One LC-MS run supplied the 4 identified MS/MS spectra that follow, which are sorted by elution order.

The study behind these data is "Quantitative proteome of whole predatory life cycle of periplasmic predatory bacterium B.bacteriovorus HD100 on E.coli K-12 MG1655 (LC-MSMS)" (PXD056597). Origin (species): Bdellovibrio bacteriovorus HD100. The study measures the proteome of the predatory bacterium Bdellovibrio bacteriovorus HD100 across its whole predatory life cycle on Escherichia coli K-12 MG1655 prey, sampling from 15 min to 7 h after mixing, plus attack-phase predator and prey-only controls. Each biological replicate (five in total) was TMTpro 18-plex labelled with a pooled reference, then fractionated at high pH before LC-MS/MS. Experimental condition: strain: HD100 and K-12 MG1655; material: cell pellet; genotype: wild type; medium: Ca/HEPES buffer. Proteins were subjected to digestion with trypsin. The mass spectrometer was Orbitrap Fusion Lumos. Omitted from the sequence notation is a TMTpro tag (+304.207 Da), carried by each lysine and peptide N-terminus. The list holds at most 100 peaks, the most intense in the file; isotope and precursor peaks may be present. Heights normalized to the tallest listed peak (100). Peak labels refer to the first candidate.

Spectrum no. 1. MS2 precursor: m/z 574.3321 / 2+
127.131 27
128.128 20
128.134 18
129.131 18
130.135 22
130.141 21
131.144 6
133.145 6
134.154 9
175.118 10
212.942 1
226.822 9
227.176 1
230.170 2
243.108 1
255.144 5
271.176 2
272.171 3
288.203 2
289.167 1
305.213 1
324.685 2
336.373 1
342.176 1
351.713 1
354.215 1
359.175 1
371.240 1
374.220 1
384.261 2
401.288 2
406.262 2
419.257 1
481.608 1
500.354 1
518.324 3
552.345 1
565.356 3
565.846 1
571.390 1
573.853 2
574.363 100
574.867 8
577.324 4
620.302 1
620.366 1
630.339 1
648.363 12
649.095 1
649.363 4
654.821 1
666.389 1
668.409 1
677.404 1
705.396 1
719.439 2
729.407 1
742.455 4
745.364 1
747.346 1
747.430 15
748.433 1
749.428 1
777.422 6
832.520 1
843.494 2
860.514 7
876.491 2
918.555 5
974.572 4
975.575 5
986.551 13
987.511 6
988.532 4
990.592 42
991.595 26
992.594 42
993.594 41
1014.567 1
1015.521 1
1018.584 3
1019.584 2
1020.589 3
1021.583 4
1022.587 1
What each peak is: 175.12 -> y1 +R, 272.17 -> y2 +P, 371.24 -> y3 +V, 630.34 -> y5 +MQ, 729.41 -> y6 +V, 419.26 -> b1 +N, 518.32 -> b2 +V, 777.42 -> b4 +MQ, 876.49 -> b5 +V, 255.14 -> y2-NH3, 354.22 -> y3-NH3, 749.43 -> a4, 305.21 -> intact tag, 127.13 -> tag reporter, 128.13 -> tag reporter, 128.13 -> tag reporter, 129.13 -> tag reporter, 130.14 -> tag reporter, 130.14 -> tag reporter, 131.14 -> tag reporter, 133.15 -> tag reporter, 134.15 -> tag reporter
Top candidate: NVMQVPR
Confidence in the match: 90%
Modified residues: only the fixed ones | Elemental formula: C43[13C]7H87N13[15N]2O13S

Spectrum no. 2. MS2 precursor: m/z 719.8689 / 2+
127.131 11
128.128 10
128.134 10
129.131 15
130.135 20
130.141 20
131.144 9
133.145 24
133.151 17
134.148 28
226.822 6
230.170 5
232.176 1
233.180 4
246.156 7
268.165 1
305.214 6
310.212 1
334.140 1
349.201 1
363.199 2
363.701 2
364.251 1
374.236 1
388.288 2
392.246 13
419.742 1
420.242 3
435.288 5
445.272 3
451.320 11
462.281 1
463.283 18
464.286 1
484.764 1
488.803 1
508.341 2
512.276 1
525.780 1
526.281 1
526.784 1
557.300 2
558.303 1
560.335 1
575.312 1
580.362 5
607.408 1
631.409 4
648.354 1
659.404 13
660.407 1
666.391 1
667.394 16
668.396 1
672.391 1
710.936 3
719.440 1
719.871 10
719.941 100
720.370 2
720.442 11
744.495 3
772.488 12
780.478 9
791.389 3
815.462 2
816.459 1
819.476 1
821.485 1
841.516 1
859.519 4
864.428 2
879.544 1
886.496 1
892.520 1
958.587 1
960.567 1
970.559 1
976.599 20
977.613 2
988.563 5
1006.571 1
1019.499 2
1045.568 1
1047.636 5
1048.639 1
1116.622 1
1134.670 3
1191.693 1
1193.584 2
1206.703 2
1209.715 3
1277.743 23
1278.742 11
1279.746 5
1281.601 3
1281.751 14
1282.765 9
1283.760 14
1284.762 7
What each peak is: 246.16 -> y2 +AR, 575.31 -> y5 +ITD, 791.39 -> y7 +SE, 1019.50 -> y9 +ID, 420.24 -> b1 +D, 648.35 -> b3 +ID, 864.43 -> b5 +SE, 1193.58 -> b8 +ITD, 557.30 -> y5-H2O, 392.25 -> a1, 719.87 -> precursor^2+, 305.21 -> intact tag, 127.13 -> tag reporter, 128.13 -> tag reporter, 128.13 -> tag reporter, 129.13 -> tag reporter, 130.14 -> tag reporter, 130.14 -> tag reporter, 131.14 -> tag reporter, 133.15 -> tag reporter, 133.15 -> tag reporter, 134.15 -> tag reporter, 558.30 -> y5-H2O isotope, 720.37 -> precursor^2+ isotope
Top candidate: DIDSEITDAR
Confidence in the match: 90%
Modified residues: only the fixed ones | Elemental formula: C53[13C]7H100N14[15N]2O24
Looks chimeric with: SAPVISEK (2+, m/z 719.94): 451.32 -> y1, 463.28 -> b2, 560.34 -> b3, 580.36 -> y2, 659.40 -> b4, 667.39 -> y3, 772.49 -> b5, 780.48 -> y4, 859.52 -> b6, 879.54 -> y5, 976.60 -> y6, 988.56 -> b7, 1047.64 -> y7

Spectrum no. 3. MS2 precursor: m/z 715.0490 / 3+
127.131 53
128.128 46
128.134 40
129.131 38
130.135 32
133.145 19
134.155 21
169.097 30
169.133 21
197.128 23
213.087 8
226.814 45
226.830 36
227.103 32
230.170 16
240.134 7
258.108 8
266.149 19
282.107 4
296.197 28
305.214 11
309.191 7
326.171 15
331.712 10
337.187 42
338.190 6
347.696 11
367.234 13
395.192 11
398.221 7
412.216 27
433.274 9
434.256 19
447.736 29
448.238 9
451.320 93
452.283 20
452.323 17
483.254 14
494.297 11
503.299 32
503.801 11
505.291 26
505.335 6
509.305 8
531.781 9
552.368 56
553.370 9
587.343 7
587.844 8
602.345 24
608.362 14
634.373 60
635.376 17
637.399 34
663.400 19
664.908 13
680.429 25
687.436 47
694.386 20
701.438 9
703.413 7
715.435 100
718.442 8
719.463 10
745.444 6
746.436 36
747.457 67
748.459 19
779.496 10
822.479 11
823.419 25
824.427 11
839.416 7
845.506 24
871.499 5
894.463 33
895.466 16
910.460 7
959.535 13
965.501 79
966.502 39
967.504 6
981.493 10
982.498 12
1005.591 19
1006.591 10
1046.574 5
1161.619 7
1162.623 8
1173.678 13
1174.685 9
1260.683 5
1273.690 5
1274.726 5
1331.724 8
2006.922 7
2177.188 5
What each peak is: 451.32 -> y1 +K, 637.40 -> y2 +W, 822.48 -> y4 +GQ, 505.34 -> b2 +SL, 634.37 -> b3 +E, 747.46 -> b4 +I, 959.54 -> b6 +PD, 1046.57 -> b7 +S, 719.46 -> a4, 305.21 -> intact tag, 127.13 -> tag reporter, 128.13 -> tag reporter, 128.13 -> tag reporter, 129.13 -> tag reporter, 130.14 -> tag reporter, 133.15 -> tag reporter, 134.16 -> tag reporter, 452.32 -> y1 isotope, 635.38 -> b3 isotope, 748.46 -> b4 isotope
Top candidate: SLEIPDSM[Oxidation]QGQWK
Confidence in the match: 99%
Modified residues: oxidation on M8 | Elemental formula: C82[13C]14H153N19[15N]4O29S

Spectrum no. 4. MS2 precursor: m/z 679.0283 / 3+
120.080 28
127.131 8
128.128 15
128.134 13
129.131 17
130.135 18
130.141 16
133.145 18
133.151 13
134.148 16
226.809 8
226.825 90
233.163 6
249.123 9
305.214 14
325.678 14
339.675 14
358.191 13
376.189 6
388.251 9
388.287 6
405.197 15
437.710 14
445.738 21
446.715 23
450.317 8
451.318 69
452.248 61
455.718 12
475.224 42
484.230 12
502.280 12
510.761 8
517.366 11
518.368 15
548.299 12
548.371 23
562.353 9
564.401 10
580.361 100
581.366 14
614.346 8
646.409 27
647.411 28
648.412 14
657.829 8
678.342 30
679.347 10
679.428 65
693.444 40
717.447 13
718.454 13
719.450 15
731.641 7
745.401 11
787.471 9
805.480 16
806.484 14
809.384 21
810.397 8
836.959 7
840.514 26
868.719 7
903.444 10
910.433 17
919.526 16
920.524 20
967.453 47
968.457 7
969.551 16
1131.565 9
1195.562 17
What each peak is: 451.32 -> y1 +K, 580.36 -> y2 +E, 693.44 -> y3 +L, 840.51 -> y4 +F, 969.55 -> y5 +E, 452.25 -> b1 +M[Oxidation], 809.38 -> b4 +PEM, 910.43 -> b5 +T, 967.45 -> b6 +G, 1195.56 -> b8 +VE, 562.35 -> y2-H2O, 614.35 -> b3-CH4SO, 1131.57 -> b8-CH4SO, 120.08 -> immonium F, 305.21 -> intact tag, 127.13 -> tag reporter, 128.13 -> tag reporter, 128.13 -> tag reporter, 129.13 -> tag reporter, 130.14 -> tag reporter, 130.14 -> tag reporter, 133.15 -> tag reporter, 133.15 -> tag reporter, 134.15 -> tag reporter, 581.37 -> y2 isotope, 968.46 -> b6 isotope
Top candidate: M[Oxidation]PEMTGVEFLEK
Confidence in the match: 99%
Modified residues: oxidation on M1 | Elemental formula: C78[13C]14H149N15[15N]4O27S2